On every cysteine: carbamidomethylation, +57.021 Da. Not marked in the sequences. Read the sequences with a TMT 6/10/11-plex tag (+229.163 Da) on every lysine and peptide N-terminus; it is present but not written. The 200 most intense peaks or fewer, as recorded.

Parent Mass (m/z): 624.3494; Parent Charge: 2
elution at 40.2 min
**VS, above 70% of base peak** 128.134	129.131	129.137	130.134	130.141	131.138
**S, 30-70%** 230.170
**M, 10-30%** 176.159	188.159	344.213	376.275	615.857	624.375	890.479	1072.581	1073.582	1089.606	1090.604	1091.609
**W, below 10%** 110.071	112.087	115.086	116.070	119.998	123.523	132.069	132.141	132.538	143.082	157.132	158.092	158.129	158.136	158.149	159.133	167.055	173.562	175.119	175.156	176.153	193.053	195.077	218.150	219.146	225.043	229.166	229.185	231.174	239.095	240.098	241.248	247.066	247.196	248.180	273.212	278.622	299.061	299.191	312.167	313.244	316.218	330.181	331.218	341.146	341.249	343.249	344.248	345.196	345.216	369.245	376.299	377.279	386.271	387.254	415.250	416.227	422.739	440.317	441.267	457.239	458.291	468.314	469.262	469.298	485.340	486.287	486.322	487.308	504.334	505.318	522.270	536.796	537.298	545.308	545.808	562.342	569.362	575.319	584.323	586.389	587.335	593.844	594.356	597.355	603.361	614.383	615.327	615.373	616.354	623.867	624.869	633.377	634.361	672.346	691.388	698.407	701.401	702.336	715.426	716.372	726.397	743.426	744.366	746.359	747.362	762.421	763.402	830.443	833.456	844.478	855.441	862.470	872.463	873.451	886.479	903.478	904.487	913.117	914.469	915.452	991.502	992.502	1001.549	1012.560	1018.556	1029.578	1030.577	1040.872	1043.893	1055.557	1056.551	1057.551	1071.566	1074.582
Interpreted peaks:
ion	m/z
y1 +K	376.275
y2 +Q	504.334
y3 +E	633.377
y4 +E	762.421
y5 +A	833.456
y6 +A	904.487
b1 +N	344.213
b2 +A	415.250
b3 +A	486.287
b4 +E	615.327
b5 +E	744.366
y2-H2O	486.322
y2-NH3	487.308
y6-H2O	886.479
b3-NH3	469.262
a1	316.218
a2	387.254
a3	458.291
a4	587.335
a5	716.372
intact tag	230.170
reporter ion	128.134
reporter ion	129.131
reporter ion	129.137
reporter ion	130.134
reporter ion	130.141
reporter ion	131.138
reporter ion 13C	132.141
intact tag 13C	231.174
b1 13C	345.216
y1 13C	377.279
Leading candidate: NAAEEQK [90%]
PTMs: only the fixed ones
Theoretical neutral mass: 1246.6923 Da
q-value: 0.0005
Source protein: PRKR-interacting protein 1 (PRKRIP1, Q9H875)
Residues: 26-32
Organism: Homo sapiens
Neutral mass: 1246.684 Da

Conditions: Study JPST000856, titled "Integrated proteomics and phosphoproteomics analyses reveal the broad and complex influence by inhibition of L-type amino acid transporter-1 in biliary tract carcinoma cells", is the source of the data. The sample originates from Homo sapiens. Four biliary tract cancer cell lines were treated with the LAT1-specific inhibitor JPH203 to examine changes in protein expression and phosphorylation signalling. Treated and control samples of each cell line were labelled with tandem mass tags and analysed as whole proteome and as IMAC-enriched phosphoproteome, each labelled set split into several fractions. Peptides were produced with trypsin as the protease. For these measurements the instrument was Q Exactive.